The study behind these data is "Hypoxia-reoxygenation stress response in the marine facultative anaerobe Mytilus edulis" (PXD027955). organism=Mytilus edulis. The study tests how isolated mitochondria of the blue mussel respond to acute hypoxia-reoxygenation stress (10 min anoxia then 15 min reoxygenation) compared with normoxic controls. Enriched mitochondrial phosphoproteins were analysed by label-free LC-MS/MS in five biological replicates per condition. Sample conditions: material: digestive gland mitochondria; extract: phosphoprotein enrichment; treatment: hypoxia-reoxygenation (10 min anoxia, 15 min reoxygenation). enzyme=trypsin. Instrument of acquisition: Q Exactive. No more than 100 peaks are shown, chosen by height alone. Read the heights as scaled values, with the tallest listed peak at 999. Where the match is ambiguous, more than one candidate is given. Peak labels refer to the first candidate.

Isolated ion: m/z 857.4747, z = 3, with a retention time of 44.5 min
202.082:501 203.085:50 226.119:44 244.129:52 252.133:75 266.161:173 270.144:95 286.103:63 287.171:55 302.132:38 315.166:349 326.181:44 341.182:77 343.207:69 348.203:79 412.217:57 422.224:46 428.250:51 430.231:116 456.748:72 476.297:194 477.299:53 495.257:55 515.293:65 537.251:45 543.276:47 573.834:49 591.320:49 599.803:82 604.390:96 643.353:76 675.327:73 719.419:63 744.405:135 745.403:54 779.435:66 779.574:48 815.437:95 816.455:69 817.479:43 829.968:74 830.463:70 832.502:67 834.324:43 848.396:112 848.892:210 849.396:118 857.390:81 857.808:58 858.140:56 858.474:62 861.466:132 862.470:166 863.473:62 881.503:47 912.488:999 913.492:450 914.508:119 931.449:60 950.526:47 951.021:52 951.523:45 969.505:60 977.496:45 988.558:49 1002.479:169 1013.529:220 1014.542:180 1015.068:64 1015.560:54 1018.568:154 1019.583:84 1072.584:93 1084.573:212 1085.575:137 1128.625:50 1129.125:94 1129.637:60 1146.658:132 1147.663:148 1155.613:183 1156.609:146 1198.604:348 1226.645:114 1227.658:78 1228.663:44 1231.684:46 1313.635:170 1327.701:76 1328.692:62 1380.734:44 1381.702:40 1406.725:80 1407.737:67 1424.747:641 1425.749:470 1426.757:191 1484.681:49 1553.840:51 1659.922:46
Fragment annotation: 343.21: y3+, 515.29: y5+, 643.35: y6+, 744.41: y7+, 815.44: y8+, 912.49: y9+, 456.75: y9++, 1013.53: y10+, 1084.57: y11+, 1155.61: y12+, 1226.65: y13+, 1327.70: y14+, 1424.75: y15+, 950.53: y19++, 1128.63: y22++, 202.08: b2+, 315.17: b3+, 428.25: b4+, 543.28: b5+, 881.50: b8+, 1018.57: b9+, 1146.66: b10+, 573.83: b10++, 779.44: b15++, 829.97: b16++, 326.18: y3-NH3+, 1406.73: y15-H2O+, 287.17: a3+, 244.13: internal DK, 252.13: internal PTA-H2O, 266.16: internal HK, 270.14: internal PTA, 341.18: internal DKP, 348.20: internal PIH, 412.22: internal PTAAA, 476.30: internal KPIH, 203.09: b2+ isotope, 477.30: internal KPIH isotope, 745.40: y7+ isotope, 830.46: b16++ isotope, 913.49: y9+ isotope, 951.02: y19++ isotope, 951.52: y19++ 2nd isotope, 1014.54: y10+ isotope, 1085.58: y11+ isotope, 1129.13: y22++ isotope, 1129.64: y22++ 2nd isotope, 1147.66: b10+ isotope, 1156.61: y12+ isotope, 1227.66: y13+ isotope, 1228.66: y13+ 2nd isotope, 1407.74: y15-H2O+ isotope, 1425.75: y15+ isotope, 1426.76: y15+ 2nd isotope
Proposed peptide: SNILDKPIHKPTAAATPATQATPAR
Confidence: 99%
Mods: none | Precursor error: +1.8 ppm | Cleavages seen: 19 of 24 | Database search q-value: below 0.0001 | Protein: Coronin (MEDL_16865, A0A8S3R524) | Taxon: Mytilus edulis | Precursor neutral mass: 2569.402 Da | Order not fixed by the main ion series: S1-N2, P7-I8, A21-T22, P23-R25